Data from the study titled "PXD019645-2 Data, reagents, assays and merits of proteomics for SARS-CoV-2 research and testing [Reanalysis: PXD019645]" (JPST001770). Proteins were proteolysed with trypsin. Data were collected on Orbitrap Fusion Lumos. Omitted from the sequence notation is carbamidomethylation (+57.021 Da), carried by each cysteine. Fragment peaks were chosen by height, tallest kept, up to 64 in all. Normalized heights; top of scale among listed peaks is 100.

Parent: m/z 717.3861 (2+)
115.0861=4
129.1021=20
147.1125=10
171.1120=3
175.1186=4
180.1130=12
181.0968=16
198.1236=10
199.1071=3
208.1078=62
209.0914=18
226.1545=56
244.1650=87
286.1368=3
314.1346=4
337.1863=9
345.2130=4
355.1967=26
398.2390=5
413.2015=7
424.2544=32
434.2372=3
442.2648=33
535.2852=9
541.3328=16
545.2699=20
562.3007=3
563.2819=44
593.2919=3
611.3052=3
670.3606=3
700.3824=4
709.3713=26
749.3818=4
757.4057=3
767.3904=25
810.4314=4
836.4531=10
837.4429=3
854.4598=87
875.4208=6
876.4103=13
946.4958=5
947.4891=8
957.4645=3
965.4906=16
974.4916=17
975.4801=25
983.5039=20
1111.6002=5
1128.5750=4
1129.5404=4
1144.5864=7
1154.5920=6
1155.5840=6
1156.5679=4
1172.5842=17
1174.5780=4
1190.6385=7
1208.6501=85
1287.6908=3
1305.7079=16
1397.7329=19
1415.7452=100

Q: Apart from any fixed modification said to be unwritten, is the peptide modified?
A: No.

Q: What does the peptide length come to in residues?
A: Residues: 13.

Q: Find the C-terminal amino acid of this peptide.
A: Lysine (K).

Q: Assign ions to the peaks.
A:
- 129.1021: y1-H2O
- 147.1125: y1
- 171.1120: internal PT-CO
- 181.0968: internal PT-H2O
- 198.1236: a2
- 199.1071: internal PT
- 208.1078: b2-H2O
- 209.0914: b2-NH3
- 226.1545: y2-H2O
- 244.1650: y2
- 314.1346: internal EPS
- 337.1863: internal PKE-H2O
- 345.2130: y3
- 355.1967: internal PKE
- 413.2015: internal PSEV
- 424.2544: y4-H2O
- 434.2372: b4-NH3
- 442.2648: y4
- 541.3328: y5
- 562.3007: b5-H2O
- 563.2819: b5-NH3
- 611.3052: internal PSEVPT
- 757.4057: y7
- 836.4531: y8-H2O
- 854.4598: y8
- 875.4208: b8-H2O
- 876.4103: b8-NH3
- 965.4906: y9-H2O
- 974.4916: b9-H2O
- 975.4801: b9-NH3
- 983.5039: y9
- 1111.6002: y10
- 1172.5842: b11-H2O
- 1190.6385: y11-H2O
- 1208.6501: y11
- 1287.6908: y12-H2O
- 1305.7079: y12

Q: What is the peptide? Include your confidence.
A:
* QPPKEPSEVPTPK (confidence 99%)

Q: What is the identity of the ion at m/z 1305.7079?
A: mz=1305.7079; ion=y12; description=the last 12 residues (PPKEPSEVPTPK), charge 1+

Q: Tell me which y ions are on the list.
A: y1, y2, y3, y4, y5, y7, y8, y9, y10, y11 and y12.

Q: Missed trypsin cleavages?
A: Uncut after K4; total 1.

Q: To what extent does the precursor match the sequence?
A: By calculation the m/z is 717.3854, which means an error of +1.0 ppm.